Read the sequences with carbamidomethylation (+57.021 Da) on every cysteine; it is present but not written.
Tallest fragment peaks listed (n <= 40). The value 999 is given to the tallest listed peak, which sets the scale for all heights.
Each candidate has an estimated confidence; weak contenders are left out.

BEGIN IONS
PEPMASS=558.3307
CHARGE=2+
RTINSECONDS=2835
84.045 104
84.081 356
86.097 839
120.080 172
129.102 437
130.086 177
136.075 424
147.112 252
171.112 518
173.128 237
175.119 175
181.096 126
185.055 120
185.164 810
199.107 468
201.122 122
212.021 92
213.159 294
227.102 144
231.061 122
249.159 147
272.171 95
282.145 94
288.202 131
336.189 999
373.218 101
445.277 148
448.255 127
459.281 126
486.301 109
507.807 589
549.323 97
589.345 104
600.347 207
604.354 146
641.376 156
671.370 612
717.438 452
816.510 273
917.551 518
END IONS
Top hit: TPTVIRPGFK
Certainty: 99%
PTMs: none; Elemental formula: C52H86N14O13; Calculated mass: 1114.6499 Da; Error: -2.7 ppm; Cleavages seen: 7 of 9; Order taken from the database: P7-F9
Peak annotations:
imm. L/I 86.097
int VI-CO 185.164
y9++ 507.807
y8 917.551
a2 171.112
b2 199.107
y6 717.438
y1-H2O 129.102
imm. K-NH3 84.081
int VI 213.159
y7 816.510
y1 147.112
int TV-CO 173.128
y1-NH3 130.086
imm. F 120.080
y5 604.354
y4 448.255
y8++ 459.281
b2-H2O 181.096
int TV 201.122
precursor-H2O++ 549.323
b3-H2O 282.145

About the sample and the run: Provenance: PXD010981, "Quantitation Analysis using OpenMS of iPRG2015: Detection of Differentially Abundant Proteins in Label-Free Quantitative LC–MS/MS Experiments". Derived from Saccharomyces cerevisiae. Benchmark study testing how statistical analysis affects the detection of differentially abundant proteins in label-free LC-MS/MS. Four samples with a constant yeast tryptic digest background were spiked with six proteins at different known amounts, and each sample was analysed in three acquisitions. This project holds the OpenMS analysis exported to mzTab. The sample: strain: S288c (ATCC 204508); material: tryptic digest of whole cells with spiked-in protein digests; spike-in mixture: sample 1. Protein digestion was performed with trypsin. Note that the data were acquired on Q Exactive with HCD fragmentation.